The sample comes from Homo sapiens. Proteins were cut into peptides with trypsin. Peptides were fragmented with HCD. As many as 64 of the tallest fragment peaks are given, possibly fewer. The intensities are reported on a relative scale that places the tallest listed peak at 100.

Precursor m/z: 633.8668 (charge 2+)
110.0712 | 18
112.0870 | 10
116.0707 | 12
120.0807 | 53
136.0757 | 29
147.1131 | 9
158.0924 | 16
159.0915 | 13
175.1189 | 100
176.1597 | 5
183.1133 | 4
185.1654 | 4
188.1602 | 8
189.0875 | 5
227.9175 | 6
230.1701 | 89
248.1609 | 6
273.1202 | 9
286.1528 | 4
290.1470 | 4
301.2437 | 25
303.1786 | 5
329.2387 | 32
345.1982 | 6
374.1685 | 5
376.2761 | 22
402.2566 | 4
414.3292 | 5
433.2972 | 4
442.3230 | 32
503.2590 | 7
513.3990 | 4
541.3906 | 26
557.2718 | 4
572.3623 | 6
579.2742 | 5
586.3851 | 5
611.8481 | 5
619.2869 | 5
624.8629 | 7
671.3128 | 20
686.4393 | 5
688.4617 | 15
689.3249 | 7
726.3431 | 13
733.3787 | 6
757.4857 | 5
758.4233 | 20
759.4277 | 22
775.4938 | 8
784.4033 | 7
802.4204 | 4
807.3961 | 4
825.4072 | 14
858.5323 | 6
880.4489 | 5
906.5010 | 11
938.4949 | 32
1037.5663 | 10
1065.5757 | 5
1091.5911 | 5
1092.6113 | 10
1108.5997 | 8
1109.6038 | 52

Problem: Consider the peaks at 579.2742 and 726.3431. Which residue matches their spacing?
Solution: gap=147.0689; residue=phenylalanine (F); residue mass=147.0684

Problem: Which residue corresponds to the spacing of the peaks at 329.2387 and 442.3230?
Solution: The distance between the peaks is 113.0843, which fits the residue mass of leucine or isoleucine (L/I), 113.0841.

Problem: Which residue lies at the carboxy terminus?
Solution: Arginine, written R.

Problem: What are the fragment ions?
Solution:
175.12,y1 +R
290.15,y2 +D
579.27,y5 +STT
726.34,y6 +F
825.41,y7 +V
938.49,y8 +L
329.24,b1 +[TMT6plex]-V
442.32,b2 +L
541.39,b3 +V
688.46,b4 +F
775.49,b5 +S
1092.61,b8 +TTD
158.09,y1-NH3
273.12,y2-NH3
374.17,y3-NH3
807.40,y7-H2O
757.49,b5-H2O
858.53,b6-H2O
301.24,a1
414.33,a2
513.40,a3
624.86,precursor-H2O^2+
189.09,ST internal
112.09,imm(R-NH3)
120.08,imm(F)
230.17,cleaved tag

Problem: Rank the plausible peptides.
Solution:
1) [TMT6plex]-VLVFSTTDR (99%)

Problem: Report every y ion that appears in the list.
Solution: y1, y2, y5, y6, y7 and y8.

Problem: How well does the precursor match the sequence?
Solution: Using the theoretical m/z of 633.8664, one obtains an error of +0.6 ppm.

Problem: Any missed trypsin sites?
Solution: Count: 0.

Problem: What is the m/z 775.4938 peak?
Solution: It is b5 at m/z 775.4938: the first 5 residues (VLVFS), charge 1+.